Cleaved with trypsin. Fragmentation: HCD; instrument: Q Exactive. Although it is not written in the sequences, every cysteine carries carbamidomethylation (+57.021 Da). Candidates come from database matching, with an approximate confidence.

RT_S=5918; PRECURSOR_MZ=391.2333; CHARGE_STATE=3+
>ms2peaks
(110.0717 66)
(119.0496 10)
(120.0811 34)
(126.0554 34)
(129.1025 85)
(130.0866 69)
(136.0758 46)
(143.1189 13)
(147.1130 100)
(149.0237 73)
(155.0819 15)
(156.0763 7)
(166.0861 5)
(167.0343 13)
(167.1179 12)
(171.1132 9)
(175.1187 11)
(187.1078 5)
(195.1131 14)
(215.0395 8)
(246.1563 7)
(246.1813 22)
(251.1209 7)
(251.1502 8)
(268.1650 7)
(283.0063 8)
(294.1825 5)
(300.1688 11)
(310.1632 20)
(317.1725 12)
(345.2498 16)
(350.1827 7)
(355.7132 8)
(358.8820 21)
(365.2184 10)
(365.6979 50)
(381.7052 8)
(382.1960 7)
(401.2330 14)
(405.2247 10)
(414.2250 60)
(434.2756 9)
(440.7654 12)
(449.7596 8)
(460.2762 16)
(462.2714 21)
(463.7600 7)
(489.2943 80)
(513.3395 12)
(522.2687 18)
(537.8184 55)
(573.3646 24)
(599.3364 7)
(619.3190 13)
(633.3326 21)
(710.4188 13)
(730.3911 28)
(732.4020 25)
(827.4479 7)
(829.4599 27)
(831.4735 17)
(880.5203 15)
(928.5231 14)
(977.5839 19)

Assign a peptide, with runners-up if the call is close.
{"PPPGLHLDVVK": "99%"}

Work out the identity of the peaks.
147.1130 is y1+, 246.1813 is y2+, 345.2498 is y3+, 460.2762 is y4+, 573.3646 is y5+, 710.4188 is y6+, 355.7132 is y6++, 880.5203 is y8+, 440.7654 is y8++, 294.1825 is y8+++, 977.5839 is y9+, 489.2943 is y9++, 537.8184 is y10++, 358.8820 is y10+++, 195.1131 is b2+, 462.2714 is b5+, 599.3364 is b6+, 300.1688 is b6++, 827.4479 is b8+, 414.2250 is b8++, 463.7600 is b9++, 129.1025 is y1-H2O+, 130.0866 is y1-NH3+, 405.2247 is b8-H2O++, 167.1179 is a2+, 434.2756 is a5+, 143.1189 is int GL-CO, 155.0819 is int PG, 171.1132 is int GL, 251.1502 is int LH, 268.1650 is int PGL, 365.2184 is int PPGL, 633.3326 is int PGLHLD, 110.0717 is H immonium